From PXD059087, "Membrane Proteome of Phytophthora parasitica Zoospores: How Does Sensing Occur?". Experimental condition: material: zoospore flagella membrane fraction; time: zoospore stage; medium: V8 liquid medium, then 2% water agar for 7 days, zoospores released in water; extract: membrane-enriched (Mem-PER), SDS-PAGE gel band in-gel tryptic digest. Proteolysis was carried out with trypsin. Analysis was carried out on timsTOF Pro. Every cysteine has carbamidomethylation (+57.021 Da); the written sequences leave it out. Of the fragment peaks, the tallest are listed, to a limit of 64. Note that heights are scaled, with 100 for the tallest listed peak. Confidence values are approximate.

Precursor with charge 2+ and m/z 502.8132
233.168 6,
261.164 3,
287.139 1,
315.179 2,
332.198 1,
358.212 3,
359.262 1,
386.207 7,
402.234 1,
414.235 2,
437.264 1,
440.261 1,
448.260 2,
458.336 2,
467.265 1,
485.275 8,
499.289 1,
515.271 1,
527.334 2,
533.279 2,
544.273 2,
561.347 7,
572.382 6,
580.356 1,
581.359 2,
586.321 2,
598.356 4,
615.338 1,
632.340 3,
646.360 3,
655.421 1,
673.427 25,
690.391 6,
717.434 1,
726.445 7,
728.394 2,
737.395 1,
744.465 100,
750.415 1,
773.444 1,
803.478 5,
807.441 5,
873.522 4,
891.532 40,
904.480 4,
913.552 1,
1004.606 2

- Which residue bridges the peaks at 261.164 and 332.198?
  The match is alanine (A): gap 71.034, residue mass 71.037.

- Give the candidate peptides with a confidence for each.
  LFATNVVIK - very high

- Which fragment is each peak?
  233.168 [a2]; 261.164 [b2]; 287.139 [internal ATN]; 332.198 [b3]; 386.207 [internal ATNV]; 414.235 [internal TNVV]; 437.264 [y8-H2O++]; 458.336 [y4]; 572.382 [y5]; 646.360 [b6]; 655.421 [y6-H2O]; 673.427 [y6]; 728.394 [b7-NH3]; 744.465 [y7]; 873.522 [y8-H2O]; 891.532 [y8]
Probable co-eluting peptide: SNLELGMLK, 2+, precursor 502.78. Ions: 448.260 [y4]; 561.347 [y5]; 690.391 [y6]; 803.478 [y7]